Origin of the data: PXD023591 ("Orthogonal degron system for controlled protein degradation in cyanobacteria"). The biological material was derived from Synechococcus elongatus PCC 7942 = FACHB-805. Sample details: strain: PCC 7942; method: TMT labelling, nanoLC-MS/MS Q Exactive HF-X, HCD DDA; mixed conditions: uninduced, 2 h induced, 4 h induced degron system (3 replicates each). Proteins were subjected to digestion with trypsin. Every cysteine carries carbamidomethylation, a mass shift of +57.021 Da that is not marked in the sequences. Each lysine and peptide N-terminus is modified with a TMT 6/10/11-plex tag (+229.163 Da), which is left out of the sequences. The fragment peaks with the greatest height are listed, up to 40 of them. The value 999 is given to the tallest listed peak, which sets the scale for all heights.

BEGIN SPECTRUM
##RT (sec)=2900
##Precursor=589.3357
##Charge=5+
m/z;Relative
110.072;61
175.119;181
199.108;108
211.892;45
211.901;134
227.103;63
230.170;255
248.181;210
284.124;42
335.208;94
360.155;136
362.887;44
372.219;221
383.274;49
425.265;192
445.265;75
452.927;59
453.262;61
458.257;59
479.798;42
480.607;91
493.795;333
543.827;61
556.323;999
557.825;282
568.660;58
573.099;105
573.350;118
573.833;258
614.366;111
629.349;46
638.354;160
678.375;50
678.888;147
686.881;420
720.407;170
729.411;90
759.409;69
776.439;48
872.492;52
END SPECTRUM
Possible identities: {"FKDHQLETLPEGTVIGTSSLRR": "99%"}
Mods: only the fixed ones
Elemental formula: C124[13C]8H218N34[15N]2O39
Monoisotopic mass: 2941.6391 Da
Intensity explained: 62%
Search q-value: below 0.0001
Measured neutral mass: 2941.642 Da
Stretches of unproven order: F1-D3, G12-V14, G16-R21
Peak identities: 110.072 imm H, 175.119 y1, 199.108 int. PE-CO, 227.103 int. PE, 230.170 cleaved tag, 284.124 int. PEG, 372.219 b5³⁺, 425.265 b3²⁺, 445.265 y8²⁺, 452.927 b7³⁺, 453.262 b7³⁺ isotope, 458.257 y13³⁺, 493.795 b4²⁺, 557.825 b5²⁺, 573.833 y11²⁺, 614.366 b6²⁺, 629.349 y12-H2O²⁺, 638.354 y12²⁺, 678.375 y13-NH3²⁺, 678.888 b7²⁺, 686.881 y13²⁺, 720.407 b8-H2O²⁺, 729.411 b8²⁺, 759.409 y7-NH3, 776.439 y7, 872.492 y8-NH3